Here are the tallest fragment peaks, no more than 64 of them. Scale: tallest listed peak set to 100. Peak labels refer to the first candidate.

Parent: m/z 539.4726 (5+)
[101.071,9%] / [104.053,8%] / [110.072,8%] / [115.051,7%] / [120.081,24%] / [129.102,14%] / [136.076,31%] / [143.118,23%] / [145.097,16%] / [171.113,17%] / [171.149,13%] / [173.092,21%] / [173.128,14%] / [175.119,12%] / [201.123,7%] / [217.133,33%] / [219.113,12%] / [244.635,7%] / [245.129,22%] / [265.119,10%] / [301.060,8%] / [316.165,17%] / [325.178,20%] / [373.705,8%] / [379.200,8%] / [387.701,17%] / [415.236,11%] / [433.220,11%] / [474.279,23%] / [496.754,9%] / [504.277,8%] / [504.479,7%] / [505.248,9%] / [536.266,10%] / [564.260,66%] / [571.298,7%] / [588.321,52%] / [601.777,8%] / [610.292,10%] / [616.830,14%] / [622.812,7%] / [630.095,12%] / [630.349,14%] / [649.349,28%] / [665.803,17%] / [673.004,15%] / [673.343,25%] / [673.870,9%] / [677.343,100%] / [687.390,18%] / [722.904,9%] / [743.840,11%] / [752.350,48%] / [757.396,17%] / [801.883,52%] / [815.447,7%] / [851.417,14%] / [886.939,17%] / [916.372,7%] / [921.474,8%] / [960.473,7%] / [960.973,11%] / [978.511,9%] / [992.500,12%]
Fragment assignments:
ion	m/z
y10²⁺	622.812
y13²⁺	752.350
y14²⁺	801.883
y15²⁺	851.417
y16²⁺	886.939
y17²⁺	960.473
y18³⁺	673.004
b3	433.220
b4	564.260
b5	677.343
b6²⁺	387.701
b7	921.474
b8	992.500
b8²⁺	496.754
y13-NH3²⁺	743.840
a5	649.349
AV-CO internal	143.118
AV internal	171.113
MI-CO internal	217.133
FA internal	219.113
MI internal	245.129
PFA internal	316.165
immonium Q	101.071
immonium M	104.053
immonium H	110.072
immonium F	120.081
immonium Y	136.076
y18³⁺ M+1	673.343
y17²⁺ M+1	960.973
Proposed peptide: FREMIPFAVVGSDHEYQVN[Deamidated]GKRI
Confidence in the match: 75%
Other contenders: FREMIPFAVVGSDHEYQ[Deamidated]VNGKRI, probability 15%
The doubt is over which residue is modified.
Protein match: Septin-9 (SEPTIN9, Q9UHD8); Residues: 491-513; Neutral mass: 2692.327 Da

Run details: This one is from Homo sapiens. Experimental condition: extract: K-GG peptide immunoprecipitation; dose: 5 mg protein input. How were the ions fragmented? By HCD.